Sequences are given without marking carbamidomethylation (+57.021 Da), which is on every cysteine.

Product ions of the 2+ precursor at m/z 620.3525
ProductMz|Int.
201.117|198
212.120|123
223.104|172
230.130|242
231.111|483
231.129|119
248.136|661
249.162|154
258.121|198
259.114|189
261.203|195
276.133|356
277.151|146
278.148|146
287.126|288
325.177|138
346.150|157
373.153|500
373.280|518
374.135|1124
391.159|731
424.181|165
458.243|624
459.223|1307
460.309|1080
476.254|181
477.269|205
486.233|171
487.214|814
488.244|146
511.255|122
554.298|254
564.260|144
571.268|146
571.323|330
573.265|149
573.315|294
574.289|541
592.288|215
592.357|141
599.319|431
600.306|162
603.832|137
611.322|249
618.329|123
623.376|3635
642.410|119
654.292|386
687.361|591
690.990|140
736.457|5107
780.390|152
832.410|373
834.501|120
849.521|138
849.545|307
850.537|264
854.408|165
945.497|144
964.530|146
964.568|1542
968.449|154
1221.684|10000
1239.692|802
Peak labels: {"373.280": "y3 +IIK", "460.309": "y4 +S", "623.376": "y5 +Y", "736.457": "y6 +I", "849.545": "y7 +I", "964.568": "y8 +D", "276.133": "b2 +QF", "391.159": "b3 +D", "780.390": "b6 +IIY", "258.121": "b2-H2O", "373.153": "b3-H2O", "374.135": "b3-NH3", "486.233": "b4-H2O", "487.214": "b4-NH3", "599.319": "b5-H2O", "600.306": "b5-NH3", "248.136": "a2", "1239.692": "precursor", "277.151": "internal IY", "477.269": "internal IIYS"}
Leading candidate: QFDIIYSIIK
ID confidence: 99%
Alternatives: n/a
Precursor error: -0.5 ppm
Share of listed intensity explained: 47%
Protein: ISWI one complex protein 2 (IOC2, Q12072)
Protein positions: 190-199
Protein's organism: Saccharomyces cerevisiae
Neutral mass: 1238.690 Da
Order not fixed by the main ion series: Q1-F2, I8-K10

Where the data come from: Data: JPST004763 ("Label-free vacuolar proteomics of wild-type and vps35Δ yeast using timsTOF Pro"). The material is from Saccharomyces cerevisiae. The sample: strain: BY4741; material: isolated vacuoles; genotype: vps35 deletion; time: stationary phase. Peptides were generated by digestion with trypsin. Which instrument? timsTOF Pro.